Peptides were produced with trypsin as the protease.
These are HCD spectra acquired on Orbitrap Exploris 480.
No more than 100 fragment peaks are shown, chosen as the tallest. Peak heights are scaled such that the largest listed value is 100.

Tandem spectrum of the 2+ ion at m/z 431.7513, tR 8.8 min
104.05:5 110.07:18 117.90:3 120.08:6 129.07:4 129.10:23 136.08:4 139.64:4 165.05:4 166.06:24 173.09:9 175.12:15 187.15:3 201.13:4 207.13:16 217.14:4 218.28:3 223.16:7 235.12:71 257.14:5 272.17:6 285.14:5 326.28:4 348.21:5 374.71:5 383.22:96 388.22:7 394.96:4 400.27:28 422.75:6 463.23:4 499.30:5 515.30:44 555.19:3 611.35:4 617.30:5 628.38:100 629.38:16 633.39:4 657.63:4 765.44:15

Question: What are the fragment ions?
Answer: 175.12 = y1 +R, 272.17 = y2 +P, 400.27 = y3 +K, 515.30 = y4 +D, 628.38 = y5 +I, 765.44 = y6 +H, 383.22 = y6++, 235.12 = b2 +PH, 348.21 = b3 +I, 463.23 = b4 +D, 611.35 = y5-NH3, 374.71 = y6-NH3++, 207.13 = a2, 422.75 = parent-H2O++, 110.07 = immonium H

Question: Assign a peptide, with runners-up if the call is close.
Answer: PHIDKPR, probability 0.99